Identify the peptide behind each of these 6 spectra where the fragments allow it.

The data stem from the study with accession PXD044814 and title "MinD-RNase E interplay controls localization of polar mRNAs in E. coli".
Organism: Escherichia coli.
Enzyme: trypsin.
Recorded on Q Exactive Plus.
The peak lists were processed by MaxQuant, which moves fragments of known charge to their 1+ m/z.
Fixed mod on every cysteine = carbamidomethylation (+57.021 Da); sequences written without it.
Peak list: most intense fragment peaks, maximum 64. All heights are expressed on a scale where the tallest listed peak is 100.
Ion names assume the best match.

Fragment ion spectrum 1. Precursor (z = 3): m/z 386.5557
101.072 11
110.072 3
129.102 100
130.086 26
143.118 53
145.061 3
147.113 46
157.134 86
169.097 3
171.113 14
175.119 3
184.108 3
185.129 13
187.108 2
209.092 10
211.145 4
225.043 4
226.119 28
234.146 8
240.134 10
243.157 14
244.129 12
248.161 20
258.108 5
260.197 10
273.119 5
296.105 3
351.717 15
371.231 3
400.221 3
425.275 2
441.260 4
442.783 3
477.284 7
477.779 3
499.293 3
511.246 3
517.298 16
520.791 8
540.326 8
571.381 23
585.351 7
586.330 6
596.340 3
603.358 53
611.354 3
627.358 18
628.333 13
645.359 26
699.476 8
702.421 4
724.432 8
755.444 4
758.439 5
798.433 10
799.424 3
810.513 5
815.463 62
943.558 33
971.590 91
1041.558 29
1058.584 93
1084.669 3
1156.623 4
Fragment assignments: y1 (147.113) | y2 (260.197) | y4 (517.298) | y5 (645.359) | y6 (758.439) | y7 (815.463) | y8 (943.558) | y9 (1058.584) | b4 (400.221) | y1-H2O (129.102) | y1-NH3 (130.086) | y3-NH3 (371.231) | y4-H2O (499.293) | y5-NH3 (628.333) | y7-NH3 (798.433) | y9-NH3 (1041.558) | y9-H2O++ (520.791) | a2 (187.108) | imm Q (101.072)
Matches:
* VDKGIQEQLK - 0.99
Molecular formula: C50H88N14O17
From protein: Elongation factor G (fusA, P0A6N0)
Location: 553-562
Termini: one end was not made by the enzyme

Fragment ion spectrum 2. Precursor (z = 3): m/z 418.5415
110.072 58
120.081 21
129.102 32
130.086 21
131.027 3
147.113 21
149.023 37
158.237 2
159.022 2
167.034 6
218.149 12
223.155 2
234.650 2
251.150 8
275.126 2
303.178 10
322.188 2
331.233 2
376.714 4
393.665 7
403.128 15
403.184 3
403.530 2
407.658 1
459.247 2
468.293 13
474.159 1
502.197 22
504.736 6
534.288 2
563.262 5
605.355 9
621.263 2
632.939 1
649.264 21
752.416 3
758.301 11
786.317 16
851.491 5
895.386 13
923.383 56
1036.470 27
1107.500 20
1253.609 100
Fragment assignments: y1 (147.113) | y2 (218.149) | y3 (331.233) | y4 (468.293) | y4++ (234.650) | y5 (605.355) | y5++ (303.178) | y6 (752.416) | y6++ (376.714) | y7 (851.491) | b4 (403.128) | b5 (502.197) | b6 (649.264) | b7 (786.317) | b7++ (393.665) | b8 (923.383) | b9 (1036.470) | b10 (1107.500) | y1-H2O (129.102) | y1-NH3 (130.086) | a8 (895.386) | parent (1253.609) | internal HL-CO (223.155) | internal HL (251.150) | internal HH (275.126) | internal HLA (322.188) | internal HHLA (459.247) | imm H (110.072) | imm F (120.081)
Matches:
* M(ox)GSE(-h2o)VFHHLAK - 0.45
* M(ox)GS(-h2o)EVFHHLAK - 0.40
The fragments leave the site open.
From protein: Enolase (eno, P0A6Q1)
Location: 185-195

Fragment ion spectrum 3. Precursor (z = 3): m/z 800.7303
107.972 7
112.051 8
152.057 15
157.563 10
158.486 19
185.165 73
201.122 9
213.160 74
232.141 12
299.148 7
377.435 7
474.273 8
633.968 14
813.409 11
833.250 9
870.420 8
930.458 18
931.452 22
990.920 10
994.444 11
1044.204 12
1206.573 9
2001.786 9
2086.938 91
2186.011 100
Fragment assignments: y10 (1206.573) | y15++ (870.420) | y18 (2086.938) | y19 (2186.011) | b2 (213.160) | a2 (185.165) | internal VT (201.122)
Matches:
* VIVTDMDGTFLNDAKTYNQPR as its M+2 isotope - 0.60

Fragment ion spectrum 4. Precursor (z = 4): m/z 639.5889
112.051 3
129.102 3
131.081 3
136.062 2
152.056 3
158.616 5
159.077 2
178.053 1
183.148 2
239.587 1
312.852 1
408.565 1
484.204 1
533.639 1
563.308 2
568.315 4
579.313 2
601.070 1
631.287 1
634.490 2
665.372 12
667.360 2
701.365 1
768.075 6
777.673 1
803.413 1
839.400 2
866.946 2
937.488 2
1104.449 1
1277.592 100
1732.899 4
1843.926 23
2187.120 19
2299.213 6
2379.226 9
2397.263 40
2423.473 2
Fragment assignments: y5 (568.315) | y6 (665.372) | y12++ (667.360) | y17 (1843.926) | y20 (2187.120) | y22 (2397.263) | b2 (159.077) | y22-H2O (2379.226) | a2 (131.081)
Matches:
* ASPLTNKPQTPSRPASEQPPAQPR - 0.85
Molecular formula: C109H179N35O36
From protein: Methyl-accepting chemotaxis protein II (tar, P07017)
Location: 517-540
Termini: one end was not made by the enzyme

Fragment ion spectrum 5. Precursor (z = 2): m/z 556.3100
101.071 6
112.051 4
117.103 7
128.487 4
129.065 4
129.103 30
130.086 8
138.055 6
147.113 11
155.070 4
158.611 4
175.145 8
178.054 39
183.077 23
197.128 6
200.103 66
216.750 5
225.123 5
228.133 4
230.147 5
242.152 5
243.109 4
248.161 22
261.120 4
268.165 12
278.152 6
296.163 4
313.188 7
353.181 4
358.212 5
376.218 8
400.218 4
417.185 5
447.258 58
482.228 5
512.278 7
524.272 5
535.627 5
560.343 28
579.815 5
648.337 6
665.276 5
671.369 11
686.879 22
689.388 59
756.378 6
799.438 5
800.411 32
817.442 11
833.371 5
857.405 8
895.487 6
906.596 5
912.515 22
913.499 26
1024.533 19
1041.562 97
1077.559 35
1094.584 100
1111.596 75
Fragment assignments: -
Matches: unassigned

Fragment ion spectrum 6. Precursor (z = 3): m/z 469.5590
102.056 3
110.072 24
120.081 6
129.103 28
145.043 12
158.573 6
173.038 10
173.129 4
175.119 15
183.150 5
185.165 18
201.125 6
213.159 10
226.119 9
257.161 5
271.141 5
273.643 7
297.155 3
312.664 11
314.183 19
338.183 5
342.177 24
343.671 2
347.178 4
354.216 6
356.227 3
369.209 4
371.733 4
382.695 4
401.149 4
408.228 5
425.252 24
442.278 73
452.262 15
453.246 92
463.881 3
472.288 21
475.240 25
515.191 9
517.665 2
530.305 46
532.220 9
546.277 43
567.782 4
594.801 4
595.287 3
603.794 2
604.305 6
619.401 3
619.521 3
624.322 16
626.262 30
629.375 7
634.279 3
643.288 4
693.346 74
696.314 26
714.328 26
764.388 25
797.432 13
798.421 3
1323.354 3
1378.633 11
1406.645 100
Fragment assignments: y1 (175.119) | y2 (338.183) | y3 (475.240) | y4 (546.277) | y4++ (273.643) | y5 (693.346) | y5++ (347.178) | y6 (764.388) | y6++ (382.695) | y10++ (594.801) | b4 (401.149) | b5 (515.191) | b6 (643.288) | b7 (714.328) | b6-NH3 (626.262) | b7-H2O (696.314) | parent-NH3+++ (463.881) | internal ANK (314.183) | imm H (110.072) | imm F (120.081)
Matches:
* M(ox)AE(-h2o)ANKAFAHYR - 0.85
Molecular formula: C62H91N19O17S
From protein: Small ribosomal subunit protein uS7 (rpsG, P66607)
Location: 144-155